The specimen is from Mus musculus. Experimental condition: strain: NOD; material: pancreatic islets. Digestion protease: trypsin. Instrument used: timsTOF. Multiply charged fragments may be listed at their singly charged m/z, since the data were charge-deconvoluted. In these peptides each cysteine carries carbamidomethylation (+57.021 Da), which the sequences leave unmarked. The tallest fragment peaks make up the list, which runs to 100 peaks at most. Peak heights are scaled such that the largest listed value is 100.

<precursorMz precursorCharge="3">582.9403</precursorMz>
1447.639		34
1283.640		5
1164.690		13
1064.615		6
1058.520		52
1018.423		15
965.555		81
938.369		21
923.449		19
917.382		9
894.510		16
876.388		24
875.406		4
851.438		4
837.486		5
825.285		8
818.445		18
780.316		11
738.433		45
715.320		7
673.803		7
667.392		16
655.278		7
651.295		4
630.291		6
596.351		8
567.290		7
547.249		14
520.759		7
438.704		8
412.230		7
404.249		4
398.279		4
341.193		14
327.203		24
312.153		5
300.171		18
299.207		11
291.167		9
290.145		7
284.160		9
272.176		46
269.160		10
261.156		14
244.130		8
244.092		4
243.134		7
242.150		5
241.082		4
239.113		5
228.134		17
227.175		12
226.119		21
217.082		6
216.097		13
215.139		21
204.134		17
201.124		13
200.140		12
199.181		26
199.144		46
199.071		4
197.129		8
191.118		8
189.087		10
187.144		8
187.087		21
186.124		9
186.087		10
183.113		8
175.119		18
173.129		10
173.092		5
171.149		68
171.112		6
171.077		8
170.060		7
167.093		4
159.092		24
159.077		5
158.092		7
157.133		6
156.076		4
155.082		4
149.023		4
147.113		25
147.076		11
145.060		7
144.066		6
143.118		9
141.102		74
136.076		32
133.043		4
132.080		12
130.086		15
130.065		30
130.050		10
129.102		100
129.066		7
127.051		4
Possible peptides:
#1 LWTSLQTHCCAQNK - firm, 98%
Chemical formula: C73H115N23O23S2 | Calculated mass: 1745.7978 Da | Mass error: +0.7 ppm | Measured neutral mass: 1745.799 Da
Peaks accounted for:
  129.10 y_1-H2O
  130.09 y_1-NH3
  133.04 Imm-C(cam)
  147.11 y_1
  159.09 Imm-W
  244.13 y_2-NH3
  261.16 y_2
  272.18 a_2
  300.17 b_2
  630.29 y_10++
  673.80 y_11++
  715.32 y_12-H2O++
  780.32 y_6
  917.38 y_7
  1018.42 y_8
  1447.64 y_12